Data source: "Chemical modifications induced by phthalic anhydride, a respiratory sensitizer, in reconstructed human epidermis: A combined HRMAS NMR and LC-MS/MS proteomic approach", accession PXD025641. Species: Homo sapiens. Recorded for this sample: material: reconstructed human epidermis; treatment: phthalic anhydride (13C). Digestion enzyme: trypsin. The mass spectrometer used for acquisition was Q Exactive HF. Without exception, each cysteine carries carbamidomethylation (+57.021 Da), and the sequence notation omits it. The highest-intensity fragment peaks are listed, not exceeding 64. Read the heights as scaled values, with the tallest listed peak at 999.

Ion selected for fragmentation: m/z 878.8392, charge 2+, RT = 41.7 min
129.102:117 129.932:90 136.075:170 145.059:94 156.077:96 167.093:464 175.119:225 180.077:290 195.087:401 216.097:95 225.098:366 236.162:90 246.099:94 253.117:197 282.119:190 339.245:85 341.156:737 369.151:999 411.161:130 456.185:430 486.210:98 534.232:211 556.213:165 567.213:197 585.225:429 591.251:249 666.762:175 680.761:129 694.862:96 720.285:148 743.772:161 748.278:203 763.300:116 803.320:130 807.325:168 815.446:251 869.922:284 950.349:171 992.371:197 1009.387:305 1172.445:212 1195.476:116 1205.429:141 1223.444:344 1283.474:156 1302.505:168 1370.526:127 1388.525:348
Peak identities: 253.117 (y(2) +FS), 534.232 (y(5) +HSG), 591.251 (y(6) +G), 720.285 (y(7) +E), 807.325 (y(8) +S), 1009.387 (y(10) +SD), 1172.445 (y(11) +Y), 1388.525 (y(13) +SE), 763.300 (y(14)++ +H), 369.151 (b(4)), 456.185 (b(5) +S), 585.225 (b(6) +E), 748.278 (b(7) +Y), 950.349 (b(9) +SD), 1223.444 (b(12) +SEG), 680.761 (b(13)++ +H), 1283.474 (y(12)-H2O), 1370.526 (y(13)-H2O), 567.213 (b(6)-H2O), 1205.429 (b(12)-H2O), 743.772 (b(15)-H2O++), 341.156 (a(4)), 145.059 (int SG), 167.093 (int GH-CO), 195.087 (int GH), 225.098 (int HS), 282.119 (int SGH), 411.161 (int GHSE), 136.075 (immonium Y)
Match: SSGHSEYSDSEGHSGFS
Reliability: very strong, 99%
Competing matches: -
Formula: C71H97N21O32 | Calculated monoisotopic mass: 1755.6609 Da | Precursor mass error: +1.7 ppm | Explained intensity: 74% | Bond coverage: 11 of 16 | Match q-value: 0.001 | Protein match: Filaggrin-2 (FLG2, Q5D862) | Neutral mass: 1755.664 Da | Order not shown by the fragments: S1-G3, S8-D9, S14-G15, F16-S17